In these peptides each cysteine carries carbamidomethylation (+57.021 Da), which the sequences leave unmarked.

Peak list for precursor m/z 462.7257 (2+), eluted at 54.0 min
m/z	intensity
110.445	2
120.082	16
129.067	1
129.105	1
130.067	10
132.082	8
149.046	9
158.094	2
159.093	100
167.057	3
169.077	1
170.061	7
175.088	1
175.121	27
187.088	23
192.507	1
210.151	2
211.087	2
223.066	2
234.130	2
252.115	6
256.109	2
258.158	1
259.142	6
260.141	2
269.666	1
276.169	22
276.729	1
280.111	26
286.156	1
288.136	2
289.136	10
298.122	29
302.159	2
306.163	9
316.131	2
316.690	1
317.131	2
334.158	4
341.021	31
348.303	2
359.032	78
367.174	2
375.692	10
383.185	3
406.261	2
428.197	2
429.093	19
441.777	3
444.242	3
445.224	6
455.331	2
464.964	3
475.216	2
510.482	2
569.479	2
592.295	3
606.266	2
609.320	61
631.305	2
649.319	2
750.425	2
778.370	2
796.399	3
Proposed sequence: (ac)-SWFWTR
Estimated confidence: likely, 75%
Precursor neutral mass: 923.437 Da
Fragment assignments: Imm-F at 120.082, y1-NH3+ at 158.094, Imm-W at 159.093, y1+ at 175.121, y2-H2O+ at 258.158, y2-NH3+ at 259.142, y2+ at 276.169, a2+ at 288.136, b2-H2O+ at 298.122, internal-WF-CO at 306.163, b2+ at 316.131, internal-WF at 334.158, y3-H2O+ at 444.242, y3-NH3+ at 445.224, y4-NH3+ at 592.295, y4+ at 609.320, y5-NH3+ at 778.370

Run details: The material is from Homo sapiens. Proteins were digested with trypsin. Tandem mass spectra were obtained by HCD.